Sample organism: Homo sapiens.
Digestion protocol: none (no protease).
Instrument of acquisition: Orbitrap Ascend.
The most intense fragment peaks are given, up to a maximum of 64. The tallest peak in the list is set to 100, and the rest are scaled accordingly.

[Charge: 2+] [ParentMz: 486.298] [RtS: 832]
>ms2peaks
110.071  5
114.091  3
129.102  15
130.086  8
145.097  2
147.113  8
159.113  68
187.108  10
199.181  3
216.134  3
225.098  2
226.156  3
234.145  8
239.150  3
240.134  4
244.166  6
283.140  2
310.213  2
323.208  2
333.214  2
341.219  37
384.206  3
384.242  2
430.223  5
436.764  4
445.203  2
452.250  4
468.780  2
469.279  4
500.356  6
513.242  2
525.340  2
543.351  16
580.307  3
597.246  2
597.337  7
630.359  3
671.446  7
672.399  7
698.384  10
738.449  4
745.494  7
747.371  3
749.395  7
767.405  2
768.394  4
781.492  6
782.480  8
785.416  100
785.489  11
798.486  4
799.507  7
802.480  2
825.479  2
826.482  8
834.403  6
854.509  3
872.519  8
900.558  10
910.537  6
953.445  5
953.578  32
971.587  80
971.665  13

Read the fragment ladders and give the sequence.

Precursor m/z = 486.298, charge = 2+, neutral mass = 970.581 Da.

y ladder as read from the C-terminus, with water plus a proton (19.018) as the base:
y1 147.113: +128.095 = K
y2 234.145: +87.032 = S
y3 333.214: +99.069 = V
y5 543.351: +210.137 = a gap that may be L/I + P (this step gives no order)
y6 671.446: +128.095 = K
y7 799.507: +128.061 = Q
y8 900.558: +101.051 = T
The gap from the last y ion to the whole peptide (MH+) is 71.03, which corresponds to A

Series: b; read from: N-terminus; start: a proton (1.007):
b(n) 738.449: +737.442 = an unresolved gap
b(n) 825.479: +87.030 = S
The gap from the last b ion to the whole peptide (MH+, less water) is 128.10, which corresponds to K

Reading, N- to C-terminus: ATQK<210.137>VSK (unresolved stretches are given as masses).

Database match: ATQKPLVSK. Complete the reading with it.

210.137 Da is PL, whose residues add up to 210.137.
The whole peptide comes to 970.581 Da, against 970.581 measured.

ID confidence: 99%
Assignments:
mz,ion
129.102,y1-18
130.086,y1-17
145.097,a2
147.113,y1
216.134,y2-18
234.145,y2
283.140,b3-18
333.214,y3
525.340,y5-18
543.351,y5
671.446,y6
738.449,b7
781.492,y7-18
782.480,y7-17
799.507,y7
825.479,b8
900.558,y8
971.587,prec
Likely co-fragmented peptide: SVSTQQPPK (2+), giving b2 187.108, y2 244.166, y3 341.219, y4 469.279, y5 597.337, y6 698.384, y7 785.416